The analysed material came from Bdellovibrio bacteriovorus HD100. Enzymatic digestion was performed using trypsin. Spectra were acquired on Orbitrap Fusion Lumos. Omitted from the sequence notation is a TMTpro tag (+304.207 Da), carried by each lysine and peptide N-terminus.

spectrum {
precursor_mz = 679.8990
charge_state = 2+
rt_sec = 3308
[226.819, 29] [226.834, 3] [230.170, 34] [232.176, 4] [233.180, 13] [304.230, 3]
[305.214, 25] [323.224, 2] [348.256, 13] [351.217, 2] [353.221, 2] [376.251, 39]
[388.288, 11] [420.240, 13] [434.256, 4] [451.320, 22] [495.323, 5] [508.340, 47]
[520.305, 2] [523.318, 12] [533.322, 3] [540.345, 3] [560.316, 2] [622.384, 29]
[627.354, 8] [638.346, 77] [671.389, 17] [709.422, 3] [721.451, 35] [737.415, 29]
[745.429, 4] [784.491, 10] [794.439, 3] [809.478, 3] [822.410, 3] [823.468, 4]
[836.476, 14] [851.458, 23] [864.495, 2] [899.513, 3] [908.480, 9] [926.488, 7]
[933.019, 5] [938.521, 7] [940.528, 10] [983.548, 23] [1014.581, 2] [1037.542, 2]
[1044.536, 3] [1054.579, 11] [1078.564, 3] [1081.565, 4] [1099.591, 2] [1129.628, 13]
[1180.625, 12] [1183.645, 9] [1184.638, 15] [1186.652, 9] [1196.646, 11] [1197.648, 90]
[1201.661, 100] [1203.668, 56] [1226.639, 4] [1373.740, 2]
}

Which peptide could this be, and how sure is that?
{"AFDVNGK": "99%"}

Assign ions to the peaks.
{"638.346": "b3", "508.340": "y2", "376.251": "b1", "721.451": "y4", "622.384": "y3", "737.415": "b4", "305.214": "whole tag", "851.458": "b5", "983.548": "y6", "451.320": "y1", "671.389": "precursor-NH3²⁺", "836.476": "y5", "348.256": "a1", "523.318": "b2", "908.480": "b6", "495.323": "a2", "823.468": "a5", "709.422": "a4"}

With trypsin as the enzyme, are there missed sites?
Missed sites: 0.